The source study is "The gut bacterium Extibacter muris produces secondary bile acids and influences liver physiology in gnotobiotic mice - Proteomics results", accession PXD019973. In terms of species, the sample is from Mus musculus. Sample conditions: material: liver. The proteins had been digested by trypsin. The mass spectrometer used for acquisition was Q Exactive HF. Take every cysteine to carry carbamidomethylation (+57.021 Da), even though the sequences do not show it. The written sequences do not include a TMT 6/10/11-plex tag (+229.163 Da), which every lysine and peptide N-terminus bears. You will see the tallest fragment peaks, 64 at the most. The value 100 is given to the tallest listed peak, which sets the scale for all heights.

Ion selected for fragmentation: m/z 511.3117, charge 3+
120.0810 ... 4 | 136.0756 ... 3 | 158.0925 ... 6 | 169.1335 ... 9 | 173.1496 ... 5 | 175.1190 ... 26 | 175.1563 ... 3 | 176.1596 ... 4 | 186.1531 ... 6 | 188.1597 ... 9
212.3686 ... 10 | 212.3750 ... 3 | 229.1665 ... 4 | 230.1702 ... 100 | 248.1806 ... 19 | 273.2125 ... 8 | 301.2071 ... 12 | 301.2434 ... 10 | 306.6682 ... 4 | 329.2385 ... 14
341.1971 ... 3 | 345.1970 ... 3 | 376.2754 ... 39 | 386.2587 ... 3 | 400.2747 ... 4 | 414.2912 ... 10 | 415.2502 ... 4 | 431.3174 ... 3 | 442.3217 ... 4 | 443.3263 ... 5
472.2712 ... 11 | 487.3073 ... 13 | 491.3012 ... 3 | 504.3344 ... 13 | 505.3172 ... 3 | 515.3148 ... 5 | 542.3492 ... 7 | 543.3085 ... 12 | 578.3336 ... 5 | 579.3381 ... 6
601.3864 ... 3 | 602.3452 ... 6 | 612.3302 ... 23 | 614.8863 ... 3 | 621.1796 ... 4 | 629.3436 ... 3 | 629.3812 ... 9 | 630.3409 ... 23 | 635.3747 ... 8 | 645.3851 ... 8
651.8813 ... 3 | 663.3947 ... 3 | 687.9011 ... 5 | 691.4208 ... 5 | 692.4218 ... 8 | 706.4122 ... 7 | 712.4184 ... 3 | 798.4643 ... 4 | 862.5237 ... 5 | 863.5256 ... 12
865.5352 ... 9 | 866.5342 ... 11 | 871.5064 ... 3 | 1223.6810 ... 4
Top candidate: ALQSIEKER - 0.90
Modifications: only the fixed ones
Monoisotopic mass: 1530.9135 Da
Mass error: -0.2 ppm
Matched intensity: 32%
Cleavages seen: 7 of 8
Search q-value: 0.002
Protein match: Transmembrane protein 205 (Tmem205, Q91XE8)
Species: Mus musculus
Precursor neutral mass: 1530.913 Da
Assigned peaks:
120.0810 ... 4 <?> | 136.0756 ... 3 <?> | 158.0925 ... 6 <y1-NH3> | 169.1335 ... 9 <?> | 173.1496 ... 5 <?> | 175.1190 ... 26 <y1> | 175.1563 ... 3 <?> | 176.1596 ... 4 <?> | 186.1531 ... 6 <?> | 188.1597 ... 9 <?>
212.3686 ... 10 <?> | 212.3750 ... 3 <?> | 229.1665 ... 4 <?> | 230.1702 ... 100 <whole tag> | 248.1806 ... 19 <?> | 273.2125 ... 8 <a1> | 301.2071 ... 12 <b1> | 301.2434 ... 10 <?> | 306.6682 ... 4 <?> | 329.2385 ... 14 <?>
341.1971 ... 3 <?> | 345.1970 ... 3 <?> | 376.2754 ... 39 <?> | 386.2587 ... 3 <?> | 400.2747 ... 4 <?> | 414.2912 ... 10 <b2> | 415.2502 ... 4 <?> | 431.3174 ... 3 <?> | 442.3217 ... 4 <?> | 443.3263 ... 5 <?>
472.2712 ... 11 <?> | 487.3073 ... 13 <?> | 491.3012 ... 3 <?> | 504.3344 ... 13 <?> | 505.3172 ... 3 <?> | 515.3148 ... 5 <?> | 542.3492 ... 7 <b3> | 543.3085 ... 12 <?> | 578.3336 ... 5 <?> | 579.3381 ... 6 <?>
601.3864 ... 3 <a4> | 602.3452 ... 6 <?> | 612.3302 ... 23 <?> | 614.8863 ... 3 <b7 2+> | 621.1796 ... 4 <?> | 629.3436 ... 3 <?> | 629.3812 ... 9 <b4> | 630.3409 ... 23 <?> | 635.3747 ... 8 <?> | 645.3851 ... 8 <?>
651.8813 ... 3 <?> | 663.3947 ... 3 <?> | 687.9011 ... 5 <?> | 691.4208 ... 5 <?> | 692.4218 ... 8 <?> | 706.4122 ... 7 <?> | 712.4184 ... 3 <?> | 798.4643 ... 4 <?> | 862.5237 ... 5 <?> | 863.5256 ... 12 <?>
865.5352 ... 9 <?> | 866.5342 ... 11 <?> | 871.5064 ... 3 <b6> | 1223.6810 ... 4 <?>
Likely co-fragmented peptide: GQGASPVAMQK, 3+, precursor 511.29. Ions: 376.2754 y1, 415.2502 b2, 472.2712 b3, 504.3344 y2, 543.3085 b4, 630.3409 b5, 635.3747 y3, 706.4122 y4